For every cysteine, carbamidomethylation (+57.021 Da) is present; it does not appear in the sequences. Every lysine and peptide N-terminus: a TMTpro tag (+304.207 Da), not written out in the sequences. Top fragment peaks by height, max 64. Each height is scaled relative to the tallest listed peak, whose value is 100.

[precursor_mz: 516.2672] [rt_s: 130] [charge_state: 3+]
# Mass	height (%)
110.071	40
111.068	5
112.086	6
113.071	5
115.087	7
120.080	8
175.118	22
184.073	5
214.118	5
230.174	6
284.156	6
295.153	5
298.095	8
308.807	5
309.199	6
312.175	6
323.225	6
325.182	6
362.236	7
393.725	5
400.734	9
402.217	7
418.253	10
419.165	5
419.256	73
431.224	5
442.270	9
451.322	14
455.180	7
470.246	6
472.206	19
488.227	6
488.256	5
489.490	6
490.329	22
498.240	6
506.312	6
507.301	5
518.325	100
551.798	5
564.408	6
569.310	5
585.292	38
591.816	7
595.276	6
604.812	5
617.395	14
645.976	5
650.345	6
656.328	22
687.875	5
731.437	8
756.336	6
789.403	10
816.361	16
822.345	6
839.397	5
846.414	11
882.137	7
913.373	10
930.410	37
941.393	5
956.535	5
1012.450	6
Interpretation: NVVNCALCHR (0.99)
Modified residues: only the fixed ones
Molecular formula: C57[13C]7H108N20[15N]2O18S2
Theoretical neutral mass: 1545.7829 Da
Explained intensity: 62%
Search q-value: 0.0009
Organism: Homo sapiens
Observed mass: 1545.780 Da
Marked peaks: 518.325 = b2, 419.256 = b1, 110.071 = Imm-H, 585.292 = y4, 930.410 = y7, 656.328 = y5, 175.118 = y1, 490.329 = a2, 472.206 = y3, 816.361 = y6, 617.395 = b3, 913.373 = y7-17, 298.095 = internal CH, 731.437 = b4, 455.180 = y3-17, 312.175 = y2, 1012.450 = y8-17, 112.086 = Imm-R-17, 214.118 = internal VN, 295.153 = y2-17

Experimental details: The biological material was derived from Homo sapiens. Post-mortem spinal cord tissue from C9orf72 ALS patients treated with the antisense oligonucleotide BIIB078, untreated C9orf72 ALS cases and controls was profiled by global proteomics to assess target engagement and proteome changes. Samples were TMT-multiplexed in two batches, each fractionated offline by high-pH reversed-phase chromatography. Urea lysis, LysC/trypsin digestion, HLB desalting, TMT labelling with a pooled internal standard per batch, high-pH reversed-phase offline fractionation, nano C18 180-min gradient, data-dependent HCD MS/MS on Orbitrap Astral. The sample: run type: fraction series; material: spinal cord tissue; extract: high-pH reversed-phase peptide fraction; fraction: 86. The proteins had been digested by trypsin. Fragmentation: HCD; instrument: Orbitrap Astral.